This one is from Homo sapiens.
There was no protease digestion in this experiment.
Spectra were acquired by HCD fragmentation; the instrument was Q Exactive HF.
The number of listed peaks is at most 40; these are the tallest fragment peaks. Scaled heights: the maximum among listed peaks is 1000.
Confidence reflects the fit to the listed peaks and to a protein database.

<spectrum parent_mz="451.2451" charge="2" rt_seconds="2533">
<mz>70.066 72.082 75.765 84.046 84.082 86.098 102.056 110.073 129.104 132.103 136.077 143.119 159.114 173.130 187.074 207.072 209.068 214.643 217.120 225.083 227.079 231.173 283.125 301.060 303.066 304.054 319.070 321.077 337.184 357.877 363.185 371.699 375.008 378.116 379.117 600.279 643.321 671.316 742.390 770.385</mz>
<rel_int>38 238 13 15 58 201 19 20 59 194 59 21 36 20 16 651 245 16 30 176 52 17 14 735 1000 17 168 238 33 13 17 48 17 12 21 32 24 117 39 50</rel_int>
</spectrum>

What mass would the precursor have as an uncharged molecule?
900.476 Da, found by subtracting 1.00728 from the m/z and multiplying the difference by 2.

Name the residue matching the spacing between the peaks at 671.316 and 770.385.
Measured gap 99.069 versus residue mass 99.068: a match to valine (V).

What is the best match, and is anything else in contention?
* GEGRAEAVL | secure

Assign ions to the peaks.
- 72.08: imm V
- 84.05: imm E-H2O
- 86.10: imm L/I
- 102.06: imm E
- 132.10: y1
- 187.07: b2
- 231.17: y2
- 600.28: b6
- 643.32: a7
- 671.32: b7
- 742.39: a8
- 770.39: b8

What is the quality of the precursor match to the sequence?
The calculated m/z is 451.2405, so the error is +10.1 ppm.

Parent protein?
DNA polymerase delta catalytic subunit (POLD1, P28340), residues 975 to 983.